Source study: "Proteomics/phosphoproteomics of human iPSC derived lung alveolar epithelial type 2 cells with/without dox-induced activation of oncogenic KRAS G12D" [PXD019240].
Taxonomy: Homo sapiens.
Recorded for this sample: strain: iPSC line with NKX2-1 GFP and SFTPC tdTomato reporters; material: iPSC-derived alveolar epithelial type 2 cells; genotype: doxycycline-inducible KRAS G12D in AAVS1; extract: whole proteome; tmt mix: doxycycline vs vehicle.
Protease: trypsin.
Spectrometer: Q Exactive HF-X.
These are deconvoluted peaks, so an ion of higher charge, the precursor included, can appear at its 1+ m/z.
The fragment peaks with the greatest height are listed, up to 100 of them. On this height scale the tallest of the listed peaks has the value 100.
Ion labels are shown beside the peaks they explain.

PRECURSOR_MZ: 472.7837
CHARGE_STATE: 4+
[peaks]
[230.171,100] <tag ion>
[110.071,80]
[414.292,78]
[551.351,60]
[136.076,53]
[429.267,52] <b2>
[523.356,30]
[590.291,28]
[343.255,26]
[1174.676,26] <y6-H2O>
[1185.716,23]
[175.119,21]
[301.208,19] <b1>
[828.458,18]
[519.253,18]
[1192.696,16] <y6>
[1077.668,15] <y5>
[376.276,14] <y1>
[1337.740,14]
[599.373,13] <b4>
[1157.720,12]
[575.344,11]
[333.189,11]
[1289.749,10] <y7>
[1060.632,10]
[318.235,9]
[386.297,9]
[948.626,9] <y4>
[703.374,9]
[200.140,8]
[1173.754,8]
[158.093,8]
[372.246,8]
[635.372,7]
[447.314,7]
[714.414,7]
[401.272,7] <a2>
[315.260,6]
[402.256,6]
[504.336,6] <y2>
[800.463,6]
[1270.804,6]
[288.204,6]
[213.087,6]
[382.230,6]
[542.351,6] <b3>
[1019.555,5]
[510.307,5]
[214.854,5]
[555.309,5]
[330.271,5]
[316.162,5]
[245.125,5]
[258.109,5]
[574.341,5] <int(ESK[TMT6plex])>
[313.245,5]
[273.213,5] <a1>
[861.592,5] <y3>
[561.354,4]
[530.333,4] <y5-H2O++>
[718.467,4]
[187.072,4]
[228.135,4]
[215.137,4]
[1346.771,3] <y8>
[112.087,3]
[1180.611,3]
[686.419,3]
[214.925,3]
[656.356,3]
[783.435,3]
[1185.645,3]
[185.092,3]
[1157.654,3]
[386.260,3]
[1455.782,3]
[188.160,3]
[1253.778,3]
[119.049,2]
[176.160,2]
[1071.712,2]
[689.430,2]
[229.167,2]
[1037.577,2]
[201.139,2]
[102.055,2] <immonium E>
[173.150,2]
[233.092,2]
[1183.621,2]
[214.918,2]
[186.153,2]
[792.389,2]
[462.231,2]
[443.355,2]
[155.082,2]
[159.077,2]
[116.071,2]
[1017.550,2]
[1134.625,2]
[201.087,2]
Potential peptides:
- [TMT6plex]-AQLGPDESK[TMT6plex]QK[TMT6plex] [confident, 99%]
Modified residues: a TMT 6/10/11-plex tag on the N-terminus, a TMT 6/10/11-plex tag on K9 and a TMT 6/10/11-plex tag on K11
Calculated mass: 1887.1034 Da
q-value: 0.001
Protein: Histidine--tRNA ligase, cytoplasmic (HARS1, P12081)
Protein's organism: Homo sapiens
Measured neutral mass: 1887.106 Da